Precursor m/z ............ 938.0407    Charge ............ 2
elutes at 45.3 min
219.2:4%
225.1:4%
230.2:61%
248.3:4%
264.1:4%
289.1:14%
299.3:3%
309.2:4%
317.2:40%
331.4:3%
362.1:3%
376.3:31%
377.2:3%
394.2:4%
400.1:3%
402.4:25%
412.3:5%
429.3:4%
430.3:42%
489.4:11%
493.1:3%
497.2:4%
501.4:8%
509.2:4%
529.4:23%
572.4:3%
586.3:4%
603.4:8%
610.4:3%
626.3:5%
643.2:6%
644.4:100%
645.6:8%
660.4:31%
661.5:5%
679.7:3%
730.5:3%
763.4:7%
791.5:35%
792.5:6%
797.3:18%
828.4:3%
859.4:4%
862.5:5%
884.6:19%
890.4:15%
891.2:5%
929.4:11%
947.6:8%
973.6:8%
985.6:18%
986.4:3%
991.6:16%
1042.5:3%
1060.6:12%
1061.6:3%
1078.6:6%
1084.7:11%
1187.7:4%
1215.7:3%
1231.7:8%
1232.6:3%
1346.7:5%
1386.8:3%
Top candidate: (+229.16)-SIVDFVTSHGNIK(+229.16) (prob. 99%)
PTMs: a TMT 6/10/11-plex tag on the N-terminus and a TMT 6/10/11-plex tag on K13
Calculated mass: 1874.0667 Da
Explained intensity: 77%
Bonds covered: 12 of 12
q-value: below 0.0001
Protein: Carboxypeptidase A1 (Cpa1, Q7TPZ8)
Residues: 288-300
Taxon: Mus musculus
Neutral mass: 1874.067 Da
Ion assignments: 289.1 [a1]; 317.2 [b1]; 376.3 [y1]; 377.2 [y1 13C]; 402.4 [a2]; 412.3 [b2-H2O]; 430.3 [b2]; 489.4 [y2]; 501.4 [a3]; 529.4 [b3]; 603.4 [y3]; 626.3 [b4-H2O]; 644.4 [b4]; 660.4 [y4]; 661.5 [y4 13C]; 763.4 [a5]; 791.5 [b5]; 792.5 [b5 13C]; 797.3 [y5]; 884.6 [y6]; 890.4 [b6]; 891.2 [b6 13C]; 929.4 [prec-H2O++]; 973.6 [b7-H2O]; 985.6 [y7]; 991.6 [b7]; 1060.6 [b8-H2O]; 1061.6 [b8-H2O 13C]; 1078.6 [b8]; 1084.7 [y8]; 1187.7 [a9]; 1215.7 [b9]; 1231.7 [y9]; 1232.6 [y9 13C]; 1346.7 [y10]; 1386.8 [b11]

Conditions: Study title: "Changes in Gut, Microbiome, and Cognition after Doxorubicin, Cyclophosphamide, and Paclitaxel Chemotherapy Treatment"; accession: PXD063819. Origin (species): Mus musculus. Enzyme: trypsin. The data come from Orbitrap Eclipse. Low-resolution MS/MS; allow 0.5 m/z on fragment masses.